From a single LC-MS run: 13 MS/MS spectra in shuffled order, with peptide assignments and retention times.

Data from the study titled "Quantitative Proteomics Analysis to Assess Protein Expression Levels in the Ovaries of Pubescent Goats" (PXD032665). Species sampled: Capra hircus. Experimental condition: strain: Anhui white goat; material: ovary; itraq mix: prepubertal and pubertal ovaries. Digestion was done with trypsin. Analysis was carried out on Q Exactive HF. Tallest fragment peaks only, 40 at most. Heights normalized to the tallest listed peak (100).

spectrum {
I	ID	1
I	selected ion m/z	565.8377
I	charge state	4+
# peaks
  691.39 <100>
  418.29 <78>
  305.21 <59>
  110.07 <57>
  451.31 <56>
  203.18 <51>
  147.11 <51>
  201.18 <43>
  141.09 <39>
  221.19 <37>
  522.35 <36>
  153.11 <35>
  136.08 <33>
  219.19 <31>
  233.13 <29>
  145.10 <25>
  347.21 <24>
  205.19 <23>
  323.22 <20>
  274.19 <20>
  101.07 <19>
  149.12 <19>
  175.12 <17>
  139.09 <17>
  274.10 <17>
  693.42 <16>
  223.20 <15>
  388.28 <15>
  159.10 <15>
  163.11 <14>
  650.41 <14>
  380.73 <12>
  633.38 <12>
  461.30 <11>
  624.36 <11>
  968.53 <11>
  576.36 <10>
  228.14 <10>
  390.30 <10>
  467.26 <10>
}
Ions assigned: 451.31: y1 +K[+304.2054], 522.35: y2 +A, 650.41: y3 +Q, 418.29: b1 +[+304.2054]-I, 576.36: b3 +TG, 691.39: b4 +D, 633.38: y3-17, 390.30: a1, 274.10: internal TGD, 693.42: internal PYK[+304.2054], 101.07: imm(Q), 136.08: imm(Y), 305.21: cleaved tag
Likeliest peptide: [+304.2054]-ITGDPYK[+304.2054]VQQAK[+304.2054]
Assignment confidence: 99%
RT: 32.1 min

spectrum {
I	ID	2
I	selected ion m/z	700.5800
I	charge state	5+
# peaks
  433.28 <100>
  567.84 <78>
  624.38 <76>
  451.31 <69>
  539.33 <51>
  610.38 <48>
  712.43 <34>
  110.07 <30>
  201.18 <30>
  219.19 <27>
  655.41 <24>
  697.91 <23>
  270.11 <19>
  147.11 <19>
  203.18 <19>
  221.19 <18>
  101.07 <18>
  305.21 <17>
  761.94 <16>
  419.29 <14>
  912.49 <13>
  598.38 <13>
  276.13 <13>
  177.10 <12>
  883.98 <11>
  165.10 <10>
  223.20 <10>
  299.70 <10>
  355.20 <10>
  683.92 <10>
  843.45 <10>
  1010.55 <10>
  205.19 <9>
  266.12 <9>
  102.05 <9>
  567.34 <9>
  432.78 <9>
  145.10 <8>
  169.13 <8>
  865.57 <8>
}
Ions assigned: 451.31: y1 +K[+304.2054], 598.38: y2 +F, 299.70: y2(2+), 655.41: y3 +G, 712.43: y4 +G, 865.57: b2 +[+304.2054]-QK[+304.2054], 433.28: b2(2+), 539.33: b4(2+) +PD, 567.84: b5(2+) +G, 624.38: b6(2+) +I, 697.91: b7(2+) +F, 761.94: b8(2+) +Q, 883.98: b10(2+) +ED, 912.49: b11(2+) +G, 1010.55: b13(2+) +PV, 266.12: internal HQ, 270.11: internal PDG, 276.13: internal FQ, 101.07: imm(Q), 102.05: imm(E), 110.07: imm(H), 305.21: cleaved tag
Likeliest peptide: [+304.2054]-QK[+304.2054]PDGIFQEDGPVIHQEM[+15.9949]IGGFK[+304.2054]
Assignment confidence: 99%
RT: 42.6 min

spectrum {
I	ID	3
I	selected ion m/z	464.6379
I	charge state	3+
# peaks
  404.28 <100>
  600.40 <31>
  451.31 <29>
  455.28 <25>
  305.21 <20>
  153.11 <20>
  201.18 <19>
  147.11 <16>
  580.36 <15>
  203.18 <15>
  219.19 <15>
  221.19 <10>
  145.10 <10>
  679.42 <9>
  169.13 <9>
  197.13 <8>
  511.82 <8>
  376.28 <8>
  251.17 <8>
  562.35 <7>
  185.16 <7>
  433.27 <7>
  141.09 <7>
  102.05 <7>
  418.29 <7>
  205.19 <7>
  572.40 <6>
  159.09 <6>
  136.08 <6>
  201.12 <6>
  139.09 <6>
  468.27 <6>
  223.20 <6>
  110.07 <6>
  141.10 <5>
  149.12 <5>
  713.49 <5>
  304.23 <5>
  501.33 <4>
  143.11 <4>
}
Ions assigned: 451.31: y1 +K[+304.2054], 580.36: y2 +E, 679.42: y3 +V, 404.28: b1 +[+304.2054]-V, 501.33: b2 +P, 600.40: b3 +V, 713.49: b4 +I, 562.35: y2-18, 376.28: a1, 572.40: a3, 169.13: internal PV-28, 197.13: internal PV, 102.05: imm(E), 305.21: cleaved tag
Likeliest peptide: [+304.2054]-VPVIVEK[+304.2054]
Assignment confidence: 99%
RT: 39.9 min

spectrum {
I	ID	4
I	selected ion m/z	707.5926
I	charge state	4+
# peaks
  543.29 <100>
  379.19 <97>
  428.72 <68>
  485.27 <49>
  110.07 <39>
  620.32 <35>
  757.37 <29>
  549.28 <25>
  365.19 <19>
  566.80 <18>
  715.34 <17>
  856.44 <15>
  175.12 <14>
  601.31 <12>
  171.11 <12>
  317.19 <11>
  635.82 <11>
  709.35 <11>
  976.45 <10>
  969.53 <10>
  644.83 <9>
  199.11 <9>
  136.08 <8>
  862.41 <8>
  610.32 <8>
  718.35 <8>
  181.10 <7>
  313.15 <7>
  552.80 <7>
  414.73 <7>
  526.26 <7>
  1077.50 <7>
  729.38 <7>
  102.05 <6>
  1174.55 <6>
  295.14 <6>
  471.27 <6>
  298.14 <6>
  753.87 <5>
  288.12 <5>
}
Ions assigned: 175.12: y1 +R, 317.19: y3 +AA, 543.29: y5 +PE, 715.34: y7 +GD, 862.41: y8 +F, 976.45: y9 +N, 1077.50: y10 +T, 1174.55: y11 +P, 549.28: b2 +[+304.2054]-ED, 620.32: b3 +A, 757.37: b4 +H, 379.19: b4(2+), 856.44: b5 +V, 428.72: b5(2+), 969.53: b6 +L, 485.27: b6(2+), 566.80: b7(2+) +Y, 610.32: b8(2+) +S, 718.35: b10(2+) +SE, 753.87: b11(2+) +A, 526.26: y5-17, 601.31: b8-18(2+), 644.83: b9-18(2+), 709.35: b10-18(2+), 729.38: a4, 171.11: internal PT-28, 181.10: internal PT-18, 199.11: internal PT, 288.12: internal SEA, 295.14: internal PTN-18, 298.14: internal PEA, 313.15: internal PTN, 102.05: imm(E), 110.07: imm(H), 136.08: imm(Y)
Likeliest peptide: [+304.2054]-EDAHVLYSSEAFPTNFGDPEAAR
Assignment confidence: 99%
RT: 45.4 min

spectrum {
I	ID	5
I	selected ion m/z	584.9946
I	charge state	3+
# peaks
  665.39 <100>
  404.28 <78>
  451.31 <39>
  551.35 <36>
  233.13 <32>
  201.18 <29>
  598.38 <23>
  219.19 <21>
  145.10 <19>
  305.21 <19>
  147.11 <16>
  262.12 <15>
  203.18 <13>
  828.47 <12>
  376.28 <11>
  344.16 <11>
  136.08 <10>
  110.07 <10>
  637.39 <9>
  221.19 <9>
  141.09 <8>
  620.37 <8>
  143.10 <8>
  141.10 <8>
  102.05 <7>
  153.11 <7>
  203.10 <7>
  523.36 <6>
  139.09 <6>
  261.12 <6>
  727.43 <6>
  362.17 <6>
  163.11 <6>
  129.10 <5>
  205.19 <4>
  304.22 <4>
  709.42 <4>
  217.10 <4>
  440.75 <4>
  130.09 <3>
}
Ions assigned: 451.31: y1 +K[+304.2054], 598.38: y2 +F, 727.43: y3 +E, 828.47: y4 +T, 404.28: b1 +[+304.2054]-V, 551.35: b2 +F, 665.39: b3 +N, 709.42: y3-18, 376.28: a1, 523.36: a2, 637.39: a3, 233.13: internal PY-28, 261.12: internal PY, 262.12: internal FN, 102.05: imm(E), 136.08: imm(Y), 305.21: cleaved tag
Likeliest peptide: [+304.2054]-VFNPYTEFK[+304.2054]
Assignment confidence: 99%
RT: 46.6 min

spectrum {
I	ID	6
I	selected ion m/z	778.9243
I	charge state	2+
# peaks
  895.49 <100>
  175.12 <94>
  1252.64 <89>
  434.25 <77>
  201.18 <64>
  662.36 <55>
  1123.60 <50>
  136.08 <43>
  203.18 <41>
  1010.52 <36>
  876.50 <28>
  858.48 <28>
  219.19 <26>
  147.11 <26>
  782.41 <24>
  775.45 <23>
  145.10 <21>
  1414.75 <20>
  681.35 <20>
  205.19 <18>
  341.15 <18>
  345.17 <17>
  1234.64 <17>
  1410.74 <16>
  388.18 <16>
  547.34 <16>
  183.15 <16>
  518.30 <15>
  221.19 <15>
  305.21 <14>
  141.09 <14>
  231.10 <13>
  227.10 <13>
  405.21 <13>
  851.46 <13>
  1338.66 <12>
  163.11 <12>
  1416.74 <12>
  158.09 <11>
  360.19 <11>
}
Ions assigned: 175.12: y1 +R, 405.21: y3 +TE, 518.30: y4 +I, 681.35: y5 +Y, 782.41: y6 +T, 895.49: y7 +L, 1010.52: y8 +D, 1123.60: y9 +L, 434.25: b1 +[+304.2054]-E, 547.34: b2 +L, 662.36: b3 +D, 775.45: b4 +L, 876.50: b5 +T, 158.09: y1-17, 388.18: y3-17, 858.48: b5-18, 231.10: internal TE, 136.08: imm(Y)
Likeliest peptide: [+304.2054]-ELDLTYITER
Assignment confidence: 99%
RT: 46.0 min

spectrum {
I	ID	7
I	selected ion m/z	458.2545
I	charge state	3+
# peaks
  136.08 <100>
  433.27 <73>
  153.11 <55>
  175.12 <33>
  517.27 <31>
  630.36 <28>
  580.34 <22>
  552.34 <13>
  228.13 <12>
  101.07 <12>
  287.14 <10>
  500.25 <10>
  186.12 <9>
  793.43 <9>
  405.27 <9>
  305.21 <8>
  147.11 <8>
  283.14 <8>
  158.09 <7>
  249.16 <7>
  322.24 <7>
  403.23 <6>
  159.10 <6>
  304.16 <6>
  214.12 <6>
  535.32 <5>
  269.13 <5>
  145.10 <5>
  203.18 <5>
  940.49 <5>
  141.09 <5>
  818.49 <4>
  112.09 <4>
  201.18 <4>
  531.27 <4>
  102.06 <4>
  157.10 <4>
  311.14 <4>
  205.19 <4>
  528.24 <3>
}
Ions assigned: 175.12: y1 +R, 304.16: y2 +E, 403.23: y3 +V, 517.27: y4 +N, 630.36: y5 +I, 793.43: y6 +Y, 940.49: y7 +F, 433.27: b1 +[+304.2054]-Q, 580.34: b2 +F, 158.09: y1-17, 287.14: y2-17, 500.25: y4-17, 405.27: a1, 552.34: a2, 186.12: internal NV-28, 214.12: internal NV, 228.13: internal IN, 283.14: internal FY-28, 311.14: internal FY, 101.07: imm(Q), 102.06: imm(E), 112.09: imm(R-17), 136.08: imm(Y)
Likeliest peptide: [+304.2054]-QFYINVER
Assignment confidence: 99%
RT: 39.3 min

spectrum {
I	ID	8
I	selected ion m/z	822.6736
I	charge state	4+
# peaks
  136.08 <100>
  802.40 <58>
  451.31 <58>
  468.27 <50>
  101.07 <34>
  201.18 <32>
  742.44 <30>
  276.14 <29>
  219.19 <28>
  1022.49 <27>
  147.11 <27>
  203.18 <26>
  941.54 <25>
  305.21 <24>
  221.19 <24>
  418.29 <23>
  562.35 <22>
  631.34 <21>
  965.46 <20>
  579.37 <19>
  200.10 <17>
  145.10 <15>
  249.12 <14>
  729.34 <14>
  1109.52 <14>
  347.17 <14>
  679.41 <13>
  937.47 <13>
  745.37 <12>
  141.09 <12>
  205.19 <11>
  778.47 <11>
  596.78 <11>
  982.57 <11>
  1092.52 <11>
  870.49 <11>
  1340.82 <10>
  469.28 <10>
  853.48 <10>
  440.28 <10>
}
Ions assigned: 451.31: y1 +K[+304.2054], 579.37: y2 +Q, 742.44: y3 +Y, 870.49: y4 +Q, 941.54: y5 +A, 468.27: b1 +[+304.2054]-Y, 631.34: b2 +Y, 745.37: b4 +GG, 802.40: b5 +G, 965.46: b6 +Y, 1022.49: b7 +G, 1109.52: b8 +S, 562.35: y2-17, 853.48: y4-17, 440.28: a1, 937.47: a6, 200.10: internal QA, 249.12: internal TF, 276.14: internal FQ, 101.07: imm(Q), 136.08: imm(Y), 305.21: cleaved tag
Likeliest peptide: [+304.2054]-YYGGGYGSTQATFMVFQALAQYQK[+304.2054]
Assignment confidence: 99%
RT: 58.1 min

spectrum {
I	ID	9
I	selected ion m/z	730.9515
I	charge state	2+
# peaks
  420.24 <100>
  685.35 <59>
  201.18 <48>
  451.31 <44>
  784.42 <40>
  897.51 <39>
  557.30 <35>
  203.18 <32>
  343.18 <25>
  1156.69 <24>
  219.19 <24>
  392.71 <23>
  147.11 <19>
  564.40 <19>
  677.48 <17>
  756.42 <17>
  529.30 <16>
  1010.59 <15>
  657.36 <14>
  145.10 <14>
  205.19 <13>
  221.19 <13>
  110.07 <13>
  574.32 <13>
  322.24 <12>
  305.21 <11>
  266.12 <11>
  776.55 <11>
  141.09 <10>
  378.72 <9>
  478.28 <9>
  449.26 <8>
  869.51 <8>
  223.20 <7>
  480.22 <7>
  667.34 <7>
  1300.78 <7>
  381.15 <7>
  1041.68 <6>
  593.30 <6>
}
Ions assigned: 451.31: y1 +K[+304.2054], 564.40: y2 +I, 677.48: y3 +L, 776.55: y4 +V, 1041.68: y6 +HQ, 420.24: b1 +[+304.2054]-D, 557.30: b2 +H, 685.35: b3 +Q, 784.42: b4 +V, 392.71: b4(2+), 897.51: b5 +L, 449.26: b5(2+), 1010.59: b6 +I, 667.34: b3-18, 529.30: a2, 657.36: a3, 756.42: a4, 869.51: a5, 266.12: internal HQ, 478.28: internal HQVL, 110.07: imm(H), 305.21: cleaved tag
Likeliest peptide: [+304.2054]-DHQVLIK[+304.2054]
Assignment confidence: 99%
RT: 27.9 min

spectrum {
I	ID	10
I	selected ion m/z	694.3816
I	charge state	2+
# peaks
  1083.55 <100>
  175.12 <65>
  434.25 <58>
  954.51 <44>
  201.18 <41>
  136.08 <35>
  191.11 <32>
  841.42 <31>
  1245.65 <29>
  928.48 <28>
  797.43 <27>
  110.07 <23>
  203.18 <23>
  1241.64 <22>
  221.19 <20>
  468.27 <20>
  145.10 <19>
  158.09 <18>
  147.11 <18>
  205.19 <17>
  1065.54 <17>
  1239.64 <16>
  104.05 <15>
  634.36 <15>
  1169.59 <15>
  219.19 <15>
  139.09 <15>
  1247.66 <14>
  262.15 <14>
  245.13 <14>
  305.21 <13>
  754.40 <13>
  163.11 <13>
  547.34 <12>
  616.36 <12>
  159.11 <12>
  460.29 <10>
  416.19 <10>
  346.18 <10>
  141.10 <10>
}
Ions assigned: 175.12: y1 +R, 262.15: y2 +S, 460.29: y4 +VV, 754.40: y6 +YM, 841.42: y7 +S, 954.51: y8 +L, 434.25: b1 +[+304.2054]-E, 547.34: b2 +L, 634.36: b3 +S, 797.43: b4 +Y, 928.48: b5 +M, 158.09: y1-17, 245.13: y2-17, 616.36: b3-18, 104.05: imm(M), 136.08: imm(Y)
Likeliest peptide: [+304.2054]-ELSYMVVSR
Assignment confidence: 99%
RT: 41.2 min

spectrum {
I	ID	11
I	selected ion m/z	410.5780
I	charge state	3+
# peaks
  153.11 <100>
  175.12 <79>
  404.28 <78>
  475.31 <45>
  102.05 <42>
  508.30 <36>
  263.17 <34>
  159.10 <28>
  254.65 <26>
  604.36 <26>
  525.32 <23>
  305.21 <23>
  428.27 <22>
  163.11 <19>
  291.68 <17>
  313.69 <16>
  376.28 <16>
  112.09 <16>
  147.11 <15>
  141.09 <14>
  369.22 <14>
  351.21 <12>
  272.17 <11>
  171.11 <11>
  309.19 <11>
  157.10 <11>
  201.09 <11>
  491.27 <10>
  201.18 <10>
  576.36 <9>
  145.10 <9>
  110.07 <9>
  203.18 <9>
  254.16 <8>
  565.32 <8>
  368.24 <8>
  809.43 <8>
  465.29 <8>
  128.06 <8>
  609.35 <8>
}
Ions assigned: 175.12: y1 +R, 428.27: y3 +PR, 525.32: y4 +P, 263.17: y4(2+), 313.69: y5(2+) +T, 404.28: b1 +[+304.2054]-V, 475.31: b2 +A, 604.36: b3 +E, 508.30: y4-17, 254.65: y4-17(2+), 609.35: y5-17, 809.43: y7-17, 376.28: a1, 576.36: a3, 201.09: internal AE, 254.16: internal PR, 351.21: internal PPR, 102.05: imm(E), 112.09: imm(R-17), 305.21: cleaved tag
Likeliest peptide: [+304.2054]-VAETPPRR
Assignment confidence: 99%
RT: 19.9 min

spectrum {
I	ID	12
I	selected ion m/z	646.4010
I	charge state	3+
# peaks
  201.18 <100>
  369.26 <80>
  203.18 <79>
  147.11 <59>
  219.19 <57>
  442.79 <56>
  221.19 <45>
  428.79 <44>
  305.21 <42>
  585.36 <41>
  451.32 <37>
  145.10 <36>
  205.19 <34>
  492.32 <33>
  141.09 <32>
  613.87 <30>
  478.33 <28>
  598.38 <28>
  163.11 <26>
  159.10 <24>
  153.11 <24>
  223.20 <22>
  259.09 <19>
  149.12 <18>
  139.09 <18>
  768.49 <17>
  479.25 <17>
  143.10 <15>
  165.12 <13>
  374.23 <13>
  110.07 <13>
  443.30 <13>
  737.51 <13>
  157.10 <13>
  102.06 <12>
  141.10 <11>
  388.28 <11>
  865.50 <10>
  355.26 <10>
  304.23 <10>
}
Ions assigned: 451.32: y1 +K[+304.2054], 598.38: y2 +F, 768.49: y4 +GI, 737.51: b1 +[+304.2054]-K[+304.2054], 369.26: b1(2+), 442.79: b2(2+) +F, 492.32: b3(2+) +V, 585.36: b5(2+) +AD, 613.87: b6(2+) +G, 865.50: y5-18, 305.21: cleaved tag
Likeliest peptide: [+304.2054]-K[+304.2054]FVADGIFK[+304.2054]
Assignment confidence: 99%
RT: 41.6 min

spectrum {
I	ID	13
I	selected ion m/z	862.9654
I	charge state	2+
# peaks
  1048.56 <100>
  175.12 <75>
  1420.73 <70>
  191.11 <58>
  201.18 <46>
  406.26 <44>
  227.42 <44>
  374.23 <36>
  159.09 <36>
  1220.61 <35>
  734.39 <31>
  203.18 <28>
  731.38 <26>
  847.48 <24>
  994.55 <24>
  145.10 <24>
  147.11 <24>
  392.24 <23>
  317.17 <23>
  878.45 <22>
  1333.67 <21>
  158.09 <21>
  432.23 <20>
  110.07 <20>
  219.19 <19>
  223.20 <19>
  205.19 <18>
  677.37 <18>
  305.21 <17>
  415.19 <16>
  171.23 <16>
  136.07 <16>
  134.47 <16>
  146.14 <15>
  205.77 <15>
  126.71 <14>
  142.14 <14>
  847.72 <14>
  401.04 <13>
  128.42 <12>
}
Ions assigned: 175.12: y1 +R, 432.23: y3 +QE, 731.38: y5 +WI, 878.45: y6 +F, 1048.56: y8 +GI, 1220.61: y10 +GD, 1333.67: y11 +L, 392.24: b1 +[+304.2054]-S, 677.37: b4 +LGD, 734.39: b5 +G, 847.48: b6 +I, 994.55: b7 +F, 158.09: y1-17, 415.19: y3-17, 159.09: imm(W)
Likeliest peptide: [+304.2054]-SLGDGIFWIQER
Assignment confidence: 99%
RT: 53.7 min